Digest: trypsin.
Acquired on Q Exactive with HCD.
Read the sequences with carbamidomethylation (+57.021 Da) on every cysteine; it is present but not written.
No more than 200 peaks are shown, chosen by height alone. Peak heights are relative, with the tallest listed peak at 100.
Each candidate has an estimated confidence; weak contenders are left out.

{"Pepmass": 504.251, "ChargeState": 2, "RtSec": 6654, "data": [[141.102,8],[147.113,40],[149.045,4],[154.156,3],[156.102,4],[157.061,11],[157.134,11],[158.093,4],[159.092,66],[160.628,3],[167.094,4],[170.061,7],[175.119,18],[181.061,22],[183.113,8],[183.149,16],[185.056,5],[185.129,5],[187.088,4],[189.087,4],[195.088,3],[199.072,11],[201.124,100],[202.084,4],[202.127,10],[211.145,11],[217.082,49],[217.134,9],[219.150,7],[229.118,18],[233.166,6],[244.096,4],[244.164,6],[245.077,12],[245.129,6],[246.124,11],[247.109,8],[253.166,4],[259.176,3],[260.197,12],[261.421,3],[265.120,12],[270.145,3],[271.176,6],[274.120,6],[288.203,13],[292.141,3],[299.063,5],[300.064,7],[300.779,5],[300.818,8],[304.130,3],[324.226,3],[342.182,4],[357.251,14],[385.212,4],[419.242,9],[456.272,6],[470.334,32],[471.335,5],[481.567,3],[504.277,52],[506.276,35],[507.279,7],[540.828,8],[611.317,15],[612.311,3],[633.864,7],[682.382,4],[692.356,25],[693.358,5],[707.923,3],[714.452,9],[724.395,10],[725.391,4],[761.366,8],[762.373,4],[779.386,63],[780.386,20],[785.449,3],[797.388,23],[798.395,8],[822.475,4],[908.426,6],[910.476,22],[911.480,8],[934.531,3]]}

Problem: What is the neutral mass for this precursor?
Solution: 1006.487 Da, found by subtracting 1.00728 from the m/z and multiplying the difference by 2.

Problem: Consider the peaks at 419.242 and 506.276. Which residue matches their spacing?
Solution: A difference of 87.034 is observed; it matches serine (S), residue mass 87.032.

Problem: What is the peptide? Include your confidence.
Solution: DLSWSMLR
P(correct): 0.99

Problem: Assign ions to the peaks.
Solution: 175.119 -> y1, 288.203 -> y2, 419.242 -> y3, 506.276 -> y4, 692.356 -> y5, 779.386 -> y6, 229.118 -> b2, 158.093 -> y1-NH3, 271.176 -> y2-NH3, 245.129 -> y4-NH3²⁺, 201.124 -> a2, 159.092 -> imm(W), 202.127 -> a2 isotope, 507.279 -> y4 isotope, 693.358 -> y5 isotope, 780.386 -> y6 isotope

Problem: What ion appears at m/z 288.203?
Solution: m/z 288.203 is y2: the last 2 residues (LR), charge 1+.

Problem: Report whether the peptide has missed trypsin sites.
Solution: Count: 0.